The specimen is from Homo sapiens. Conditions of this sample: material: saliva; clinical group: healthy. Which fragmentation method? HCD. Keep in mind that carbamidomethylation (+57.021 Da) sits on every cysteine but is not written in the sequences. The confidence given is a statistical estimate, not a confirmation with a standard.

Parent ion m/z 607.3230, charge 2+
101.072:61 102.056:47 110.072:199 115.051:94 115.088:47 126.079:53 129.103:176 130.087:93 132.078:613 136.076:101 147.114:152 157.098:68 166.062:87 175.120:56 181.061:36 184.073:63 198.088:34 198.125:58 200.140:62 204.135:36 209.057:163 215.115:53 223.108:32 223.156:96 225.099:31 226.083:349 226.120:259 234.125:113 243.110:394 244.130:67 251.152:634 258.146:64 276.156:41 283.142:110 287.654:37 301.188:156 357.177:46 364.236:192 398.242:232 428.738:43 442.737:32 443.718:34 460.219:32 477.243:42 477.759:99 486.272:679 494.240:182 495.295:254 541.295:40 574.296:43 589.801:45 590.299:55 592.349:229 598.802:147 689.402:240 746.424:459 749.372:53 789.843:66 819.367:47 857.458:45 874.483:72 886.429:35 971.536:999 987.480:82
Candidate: NQPQGPPPPPGK
Match probability: 0.99
Mods: none
Formula: C54H84N16O16
Calculated mass: 1212.6251 Da
Precursor error: +5.2 ppm
Explained intensity: 57%
Stretches of unproven order: N1-Q2
Ions assigned:
ion	m/z
imm. Q	101.07
y(1)-H2O	129.10
y(1)-NH3	130.09
y(1)	147.11
int(QP-CO)	198.13
y(2)	204.14
a(2)	215.12
b(2)-H2O	225.10
b(2)-NH3	226.08
int(QP)	226.12
b(2)	243.11
int(PQG)	283.14
y(3)	301.19
y(4)	398.24
y(10)-NH3++	477.76
y(10)++	486.27
y(5)	495.30
y(6)	592.35
y(7)	689.40
y(8)	746.42
y(9)-NH3	857.46
y(9)	874.48
y(10)	971.54